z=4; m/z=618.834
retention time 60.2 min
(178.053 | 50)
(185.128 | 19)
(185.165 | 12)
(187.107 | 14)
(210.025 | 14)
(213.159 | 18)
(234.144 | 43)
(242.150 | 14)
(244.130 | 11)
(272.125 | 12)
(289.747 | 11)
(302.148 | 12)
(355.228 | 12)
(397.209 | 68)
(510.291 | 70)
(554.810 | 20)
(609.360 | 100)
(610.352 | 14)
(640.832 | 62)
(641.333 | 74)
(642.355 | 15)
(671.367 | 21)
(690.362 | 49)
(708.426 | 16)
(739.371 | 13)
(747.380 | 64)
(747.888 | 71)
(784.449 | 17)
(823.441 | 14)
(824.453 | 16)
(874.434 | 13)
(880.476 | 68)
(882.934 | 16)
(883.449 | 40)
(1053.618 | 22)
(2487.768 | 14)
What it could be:
1. IDDKGNRVPLD(cam)VNVGDVVIYSK | 0.45
2. (cam)-IDDKGNRVPLDVNVGDVVIYSK | 0.15
3. ID(cam)DKGNRVPLDVNVGDVVIYSK | 0.05
4. IDD(cam)KGNRVPLDVNVGDVVIYSK | 0.05
Precursor neutral mass: 2471.307 Da
Peak annotations, assuming the first: 185.17 = internal-VI-CO, 213.16 = internal-VI, 234.14 = y2, 244.13 = internal-DK, 272.13 = internal-D(cam)V, 397.21 = y3, 510.29 = y4, 554.81 = b10++, 609.36 = y5, 640.83 = b11++, 641.33 = b11++ 13C, 690.36 = b12++, 708.43 = y6, 747.38 = b13++, 747.89 = b13++ 13C, 823.44 = y7, 874.43 = b16-NH3++, 880.48 = y8, 882.93 = b16++

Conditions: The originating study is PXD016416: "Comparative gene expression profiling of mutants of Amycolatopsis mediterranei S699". The sample material stems from Amycolatopsis mediterranei S699. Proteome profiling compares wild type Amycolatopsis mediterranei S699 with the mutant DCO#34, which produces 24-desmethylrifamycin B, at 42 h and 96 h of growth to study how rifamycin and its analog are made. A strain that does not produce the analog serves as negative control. The sample: material: cells. Peptides were produced with trypsin as the protease. Spectrometer: Q Exactive.